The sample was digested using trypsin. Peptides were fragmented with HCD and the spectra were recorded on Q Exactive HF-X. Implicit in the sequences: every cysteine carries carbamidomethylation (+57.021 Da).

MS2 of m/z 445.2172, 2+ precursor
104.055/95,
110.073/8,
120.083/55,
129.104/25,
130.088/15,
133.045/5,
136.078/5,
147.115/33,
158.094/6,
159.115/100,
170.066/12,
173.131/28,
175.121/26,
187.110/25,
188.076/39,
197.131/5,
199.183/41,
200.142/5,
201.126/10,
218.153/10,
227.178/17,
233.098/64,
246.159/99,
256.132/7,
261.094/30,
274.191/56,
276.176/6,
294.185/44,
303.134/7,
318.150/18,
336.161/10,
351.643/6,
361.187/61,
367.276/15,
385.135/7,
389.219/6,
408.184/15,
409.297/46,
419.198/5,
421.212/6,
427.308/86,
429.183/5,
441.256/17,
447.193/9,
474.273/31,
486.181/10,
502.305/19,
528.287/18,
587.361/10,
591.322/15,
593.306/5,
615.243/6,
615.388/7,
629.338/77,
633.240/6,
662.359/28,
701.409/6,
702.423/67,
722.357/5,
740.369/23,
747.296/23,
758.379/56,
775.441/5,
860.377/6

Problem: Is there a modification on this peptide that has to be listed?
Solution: Modifications to report: none.

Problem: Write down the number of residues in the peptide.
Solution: 7 residues long.

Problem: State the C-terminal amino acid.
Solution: Lysine, written K.

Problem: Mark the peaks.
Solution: {"immonium M": 104.055, "y(5)": 629.338, "a(2)": 233.098, "y(6)": 758.379, "immonium F": 120.083, "y(2)": 294.185, "y(1)": 147.115, "b(2)": 261.094, "y(1)-H2O": 129.104, "y(6)-H2O": 740.369, "internal-TSF-H2O": 318.150, "y(4)": 528.287, "y(3)": 441.256, "y(1)-NH3": 130.088, "internal-TSF": 336.161, "y(4)-NH3++": 256.132, "y(2)-H2O": 276.176}

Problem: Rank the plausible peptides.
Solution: METSFFK
Estimated confidence: 0.99
Not ruled out: n/a
Probably co-isolated: CSHTFNLLDAR (3+), giving y(1) 175.121, y(2) 246.159, y(3) 361.187, b(3) 385.135, y(4) 474.273, b(4) 486.181, y(5) 587.361, b(6) 747.296, b(7) 860.377